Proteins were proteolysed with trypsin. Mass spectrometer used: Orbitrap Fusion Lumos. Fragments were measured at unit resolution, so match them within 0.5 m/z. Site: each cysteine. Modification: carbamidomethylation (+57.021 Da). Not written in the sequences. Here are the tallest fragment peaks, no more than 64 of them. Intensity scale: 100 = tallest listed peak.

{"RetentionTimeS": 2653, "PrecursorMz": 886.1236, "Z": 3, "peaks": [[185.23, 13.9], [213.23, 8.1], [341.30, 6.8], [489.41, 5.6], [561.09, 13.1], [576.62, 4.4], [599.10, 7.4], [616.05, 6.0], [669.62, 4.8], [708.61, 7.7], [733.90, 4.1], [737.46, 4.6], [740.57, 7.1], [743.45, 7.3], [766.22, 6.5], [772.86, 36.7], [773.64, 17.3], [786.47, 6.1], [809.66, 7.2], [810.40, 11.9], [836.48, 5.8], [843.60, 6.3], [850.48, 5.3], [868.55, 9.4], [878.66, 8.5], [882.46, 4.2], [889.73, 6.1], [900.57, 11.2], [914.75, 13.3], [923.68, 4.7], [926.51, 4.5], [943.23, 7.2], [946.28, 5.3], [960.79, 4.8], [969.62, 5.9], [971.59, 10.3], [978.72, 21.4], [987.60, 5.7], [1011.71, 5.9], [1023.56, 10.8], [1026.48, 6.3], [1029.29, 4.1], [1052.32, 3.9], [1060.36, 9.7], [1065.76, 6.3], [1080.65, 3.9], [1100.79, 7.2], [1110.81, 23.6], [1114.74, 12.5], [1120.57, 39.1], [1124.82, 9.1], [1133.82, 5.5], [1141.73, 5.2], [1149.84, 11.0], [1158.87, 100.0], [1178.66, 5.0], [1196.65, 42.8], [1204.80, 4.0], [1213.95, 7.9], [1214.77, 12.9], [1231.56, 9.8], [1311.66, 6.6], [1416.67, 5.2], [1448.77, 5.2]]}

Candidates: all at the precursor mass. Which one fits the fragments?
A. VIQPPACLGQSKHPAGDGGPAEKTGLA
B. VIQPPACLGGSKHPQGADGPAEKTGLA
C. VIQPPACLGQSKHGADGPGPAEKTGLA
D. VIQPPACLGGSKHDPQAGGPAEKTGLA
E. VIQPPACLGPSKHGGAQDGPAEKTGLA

VIQPPACLGGSKHDPQAGGPAEKTGLA, candidate D.

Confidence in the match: near certain, 99%
Ion assignments:
y24^2 1158.87
y13 1196.65
y24^3 772.86
a2 or y2-18 185.23
y10 900.57
y24-18^2 1149.84
y11 971.59
b2 213.23
y13^2 599.10
b3 341.30
y14 1311.66
y8 786.47
y19^2 889.73
y5 489.41
y20^2 946.28
y15 1448.77
y13-18 1178.66
y10-18 882.46
b11 1080.65